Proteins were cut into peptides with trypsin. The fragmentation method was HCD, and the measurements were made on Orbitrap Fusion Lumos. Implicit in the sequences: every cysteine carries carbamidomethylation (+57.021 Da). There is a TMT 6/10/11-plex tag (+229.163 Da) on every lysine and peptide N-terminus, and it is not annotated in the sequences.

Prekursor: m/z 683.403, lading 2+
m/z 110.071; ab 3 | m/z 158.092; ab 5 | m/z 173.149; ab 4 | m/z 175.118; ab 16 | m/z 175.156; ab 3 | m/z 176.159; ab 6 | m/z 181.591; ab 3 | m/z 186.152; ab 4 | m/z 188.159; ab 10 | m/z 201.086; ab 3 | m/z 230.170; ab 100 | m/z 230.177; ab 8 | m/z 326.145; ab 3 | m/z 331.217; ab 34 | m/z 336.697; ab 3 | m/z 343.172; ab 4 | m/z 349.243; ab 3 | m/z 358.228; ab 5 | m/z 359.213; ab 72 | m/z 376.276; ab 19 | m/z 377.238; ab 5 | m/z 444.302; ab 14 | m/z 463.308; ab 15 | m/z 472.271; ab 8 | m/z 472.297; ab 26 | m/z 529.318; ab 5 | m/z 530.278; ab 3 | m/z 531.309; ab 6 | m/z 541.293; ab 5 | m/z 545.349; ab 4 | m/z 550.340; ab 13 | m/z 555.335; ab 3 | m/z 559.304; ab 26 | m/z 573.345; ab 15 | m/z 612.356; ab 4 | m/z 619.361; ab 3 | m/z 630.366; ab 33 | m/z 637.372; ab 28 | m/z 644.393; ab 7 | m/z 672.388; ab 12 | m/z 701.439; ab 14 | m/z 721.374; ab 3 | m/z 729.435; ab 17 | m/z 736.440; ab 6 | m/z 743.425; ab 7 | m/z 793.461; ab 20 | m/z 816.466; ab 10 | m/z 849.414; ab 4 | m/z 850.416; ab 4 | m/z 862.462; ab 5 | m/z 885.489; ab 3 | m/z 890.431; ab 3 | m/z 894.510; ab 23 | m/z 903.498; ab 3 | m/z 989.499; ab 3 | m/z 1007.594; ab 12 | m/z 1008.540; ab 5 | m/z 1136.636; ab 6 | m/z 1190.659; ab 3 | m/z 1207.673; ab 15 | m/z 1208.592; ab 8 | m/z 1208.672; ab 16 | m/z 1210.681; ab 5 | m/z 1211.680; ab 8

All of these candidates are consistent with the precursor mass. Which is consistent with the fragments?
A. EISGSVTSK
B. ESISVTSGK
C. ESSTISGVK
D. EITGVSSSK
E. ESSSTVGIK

Candidate D, EITGVSSSK.

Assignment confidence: 99%
Matched peaks:
cleaved tag: 230.170
a1+: 331.217
b1+: 359.213
y1+: 376.276
a2+: 444.302
y2+: 463.308
b2+: 472.297
a3+: 545.349
y3+: 550.340
b3-H2O+: 555.335
b3+: 573.345
b4-H2O+: 612.356
y4-H2O+: 619.361
b4+: 630.366
y4+: 637.372
a5+: 701.439
b5+: 729.435
y5+: 736.440
y6+: 793.461
b6+: 816.466
b7-H2O+: 885.489
y7+: 894.510
b7+: 903.498
y8+: 1007.594